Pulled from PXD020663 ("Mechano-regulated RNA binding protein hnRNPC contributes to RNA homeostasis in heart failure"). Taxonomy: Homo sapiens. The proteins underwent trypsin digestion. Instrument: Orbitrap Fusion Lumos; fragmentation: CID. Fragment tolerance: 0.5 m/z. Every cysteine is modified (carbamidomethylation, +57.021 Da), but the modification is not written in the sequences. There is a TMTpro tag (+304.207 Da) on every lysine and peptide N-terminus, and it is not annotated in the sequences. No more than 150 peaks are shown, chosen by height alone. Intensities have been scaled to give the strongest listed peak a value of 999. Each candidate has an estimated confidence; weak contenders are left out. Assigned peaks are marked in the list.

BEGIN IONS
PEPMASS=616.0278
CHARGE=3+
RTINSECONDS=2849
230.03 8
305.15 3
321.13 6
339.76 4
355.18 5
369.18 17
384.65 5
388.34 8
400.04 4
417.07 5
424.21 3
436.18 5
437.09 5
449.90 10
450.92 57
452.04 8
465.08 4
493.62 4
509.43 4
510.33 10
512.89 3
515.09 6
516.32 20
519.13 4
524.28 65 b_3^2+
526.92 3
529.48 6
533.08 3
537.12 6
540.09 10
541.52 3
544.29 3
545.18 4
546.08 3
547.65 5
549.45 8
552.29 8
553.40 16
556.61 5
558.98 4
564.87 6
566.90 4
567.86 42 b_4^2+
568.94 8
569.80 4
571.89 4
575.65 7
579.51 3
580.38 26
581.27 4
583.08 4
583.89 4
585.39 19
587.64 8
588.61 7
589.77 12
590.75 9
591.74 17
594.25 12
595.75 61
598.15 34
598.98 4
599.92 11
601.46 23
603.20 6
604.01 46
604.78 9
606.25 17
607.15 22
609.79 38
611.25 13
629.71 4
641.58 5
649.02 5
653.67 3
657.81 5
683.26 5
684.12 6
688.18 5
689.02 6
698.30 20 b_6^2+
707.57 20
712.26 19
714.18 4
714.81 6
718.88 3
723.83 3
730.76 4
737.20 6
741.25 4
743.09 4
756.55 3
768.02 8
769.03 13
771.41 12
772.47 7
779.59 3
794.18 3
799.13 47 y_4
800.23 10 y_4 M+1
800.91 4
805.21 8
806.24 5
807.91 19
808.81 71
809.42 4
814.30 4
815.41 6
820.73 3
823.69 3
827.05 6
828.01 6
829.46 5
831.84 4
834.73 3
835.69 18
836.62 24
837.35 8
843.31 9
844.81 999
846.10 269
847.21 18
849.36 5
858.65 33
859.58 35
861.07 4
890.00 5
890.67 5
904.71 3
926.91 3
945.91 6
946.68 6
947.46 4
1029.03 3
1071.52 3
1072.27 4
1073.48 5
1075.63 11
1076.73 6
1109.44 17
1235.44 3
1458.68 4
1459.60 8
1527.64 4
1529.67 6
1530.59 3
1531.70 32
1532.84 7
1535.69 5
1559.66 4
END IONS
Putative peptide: KYFSTCK - 0.90
Theoretical neutral mass: 1845.0640 Da
Precursor error: -1.3 ppm
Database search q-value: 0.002
Observed mass: 1845.062 Da
Stretches of unproven order: K1-F3, T5-C6